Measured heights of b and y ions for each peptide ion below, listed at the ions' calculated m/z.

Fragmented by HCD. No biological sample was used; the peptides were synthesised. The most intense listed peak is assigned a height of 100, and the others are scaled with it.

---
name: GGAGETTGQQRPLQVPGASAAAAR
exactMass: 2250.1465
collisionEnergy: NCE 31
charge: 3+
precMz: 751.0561
mz: [115.050,175.119,186.087,243.109,246.156,372.151,386.209,388.230,459.267,473.199,522.247,546.299,574.247,617.337,627.315,674.358,682.891,691.345,746.921,771.411,810.950,839.461,870.479,889.985,940.508,998.538,1005.030,1033.541,1043.486,1208.675,1253.623,1381.682,1480.750]
intensity: [1.0,8.4,8.7,7.9,1.8,5.8,36.0,3.6,6.0,4.9,1.6,7.0,2.5,4.9,2.7,13.9,9.9,5.2,12.4,100.0,9.3,51.4,11.0,51.4,72.3,4.7,13.0,16.2,3.9,7.5,2.1,1.9,5.1]
label: ["b2","y1","b3","b4","y2","b5","y9^2","y4","y5","b6","b11^2","y6","b7","y7","b13^2","y8","y14^2","b14^2","y15^2","y9","y16^2","y17^2","y10","y18^2","y19^2","y11","y20^2","y21^2","b11","y13","b13","b14","b15"]

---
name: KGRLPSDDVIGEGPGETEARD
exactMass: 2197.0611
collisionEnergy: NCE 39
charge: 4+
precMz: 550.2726
mz: [134.045,181.095,186.124,290.146,361.183,377.714,435.227,437.699,484.762,490.226,541.304,569.814,591.273,634.336,662.846,720.316,754.421,777.337,869.448,874.390,968.516]
intensity: [53.6,7.3,12.0,11.1,80.9,6.5,92.8,31.7,98.5,48.4,36.3,14.7,100.0,7.9,18.9,32.1,12.8,97.0,48.5,13.5,25.1]
label: ["y1","y3^2","b2","y2","y3","b7^2","b8^2","y8^2","b9^2","y4","b10^2","b11^2","y5","b12^2","b13^2","y6","b7","y7","b8","y8","b9"]

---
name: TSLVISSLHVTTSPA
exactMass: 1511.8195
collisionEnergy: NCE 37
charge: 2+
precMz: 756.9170
mz: [187.108,189.087,274.140,302.171,401.239,476.235,514.324,575.304,601.356,620.351,688.388,706.393,712.362,801.472,825.446,912.479,938.531,999.511,1037.599,1112.595,1138.647,1211.663,1326.726]
intensity: [100.0,18.4,9.3,34.1,17.3,0.7,3.1,0.8,1.7,0.6,1.5,0.3,3.7,1.3,0.9,0.8,8.7,2.4,5.5,3.0,2.0,1.1,0.5]
label: ["y2","b2","y3","b3","b4","y5","b5","y6","b6","b12^2","b7","y14^2","y7","b8","y8","y9","b9","y10","b10","y11","b11","y12","b13"]

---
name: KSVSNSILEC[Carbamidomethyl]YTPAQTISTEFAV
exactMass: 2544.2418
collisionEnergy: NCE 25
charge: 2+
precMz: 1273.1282
mz: [315.203,336.192,566.282,653.314,716.394,766.398,829.478,867.446,890.433,946.975,958.520,990.491,995.504,1041.015,1105.536,1118.551,1163.594,1179.070,1214.589,1264.642,1281.614,1382.662]
intensity: [8.7,11.4,9.3,35.7,48.1,14.4,48.6,17.1,14.6,13.0,64.6,19.4,9.6,14.3,79.2,17.9,100.0,73.0,96.0,47.1,47.3,66.6]
label: ["b3","y3","y5","y6","b7","y7","b8","y8","b16^2","b17^2","b9","b18^2","y9","b19^2","b20^2","b10","y11","b21^2","b22^2","y12","b11","b12"]

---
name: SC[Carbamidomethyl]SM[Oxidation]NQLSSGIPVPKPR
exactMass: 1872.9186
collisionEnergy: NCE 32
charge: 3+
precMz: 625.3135
mz: [175.119,248.070,249.163,272.172,298.698,335.102,347.224,400.267,403.766,432.277,475.793,482.137,497.319,519.309,575.851,596.180,596.388,639.880,693.441,696.902,724.239,770.419,806.525,813.935,837.323,863.546,924.355,950.578,1011.387,1037.610,1068.408,1150.694,1181.493,1278.753,1392.796]
intensity: [1.0,10.0,8.5,6.1,1.1,2.3,18.8,1.2,0.8,0.6,1.5,1.2,54.2,2.9,2.0,1.9,4.2,1.1,100.0,3.3,7.5,1.4,1.3,5.5,2.4,3.9,0.8,4.8,0.2,7.4,3.1,2.1,0.7,0.4,0.2]
label: ["y1","b2","y4^2","y2","y5^2","b3","y6^2","y3","y7^2","y8^2","y9^2","b4","y4","y10^2","y11^2","b5","y5","y12^2","y6","y13^2","b6","y14^2","y7","y15^2","b7","y8","b8","y9","b9","y10","b10","y11","b11","y12","y13"]

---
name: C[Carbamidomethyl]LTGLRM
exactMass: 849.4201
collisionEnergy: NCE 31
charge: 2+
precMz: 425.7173
mz: [150.058,274.122,306.159,351.192,375.170,419.243,476.265,577.313,690.397,701.376]
intensity: [0.8,8.3,4.5,3.0,4.5,4.7,26.0,100.0,12.5,0.8]
label: ["y1","b2","y2","b6^2","b3","y3","y4","y5","y6","b6"]

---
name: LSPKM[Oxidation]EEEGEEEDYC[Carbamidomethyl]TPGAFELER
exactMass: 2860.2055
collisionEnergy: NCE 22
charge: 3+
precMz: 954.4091
mz: [175.119,201.123,304.162,417.246,459.738,510.261,546.288,573.307,573.753,590.277,638.274,671.808,693.357,702.349,702.795,729.322,760.309,764.394,793.843,821.415,831.392,841.841,858.365,918.468,921.856,951.397,960.434,972.380,1017.456,1019.516,1084.935,1146.498,1158.470,1179.546,1275.541,1331.052,1342.610,1404.583,1457.637,1519.610,1586.679,1682.674,1943.752]
intensity: [4.7,5.5,4.0,6.2,38.6,10.4,6.0,0.7,1.6,5.4,3.8,4.1,9.9,1.4,4.5,1.4,21.4,2.9,0.8,6.8,2.7,12.4,1.8,100.0,9.1,0.8,3.7,13.5,1.1,27.2,1.0,3.3,1.0,16.9,2.0,1.1,4.6,2.5,2.9,2.4,0.8,1.6,1.0]
label: ["y1","b2","y2","y3","y8^2","y9^2","y4","b5","b10^2","y10^2","b11^2","y11^2","y5","b6","b12^2","y12^2","b13^2","y6","y13^2","y7","b7","b14^2","y14^2","y8","b15^2","y16^2","b8","b16^2","b9","y9","b19^2","b10","b20^2","y10","b11","y22^2","y11","b12","y12","b13","y13","b14","b16"]

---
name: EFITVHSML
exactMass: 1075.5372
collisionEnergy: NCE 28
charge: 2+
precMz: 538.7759
mz: [132.102,277.118,400.720,487.233,586.302,687.349,800.433]
intensity: [61.8,30.2,7.3,40.9,26.9,100.0,54.5]
label: ["y1","b2","y7^2","y4","y5","y6","y7"]

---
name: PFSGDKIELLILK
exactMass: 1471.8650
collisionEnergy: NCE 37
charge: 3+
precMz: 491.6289
mz: [147.113,245.128,260.197,316.656,332.160,373.198,373.281,389.182,437.719,485.339,486.365,494.261,504.209,542.852,550.803,571.363,599.449,614.879,632.304,688.413,728.492,745.388,841.576,874.430,987.515,1100.599,1141.719,1213.683]
intensity: [97.9,39.8,100.0,0.8,13.0,2.2,32.3,6.5,3.2,5.8,17.5,10.0,33.1,1.2,3.0,3.5,19.7,15.9,19.2,8.2,39.2,8.9,17.4,7.9,17.4,11.9,2.5,1.0]
label: ["y1","b2","y2","b6^2","b3","b7^2","y3","b4","b8^2","y8^2","y4","b9^2","b5","y9^2","b10^2","y10^2","y5","y11^2","b6","y12^2","y6","b7","y7","b8","b9","b10","y10","b11"]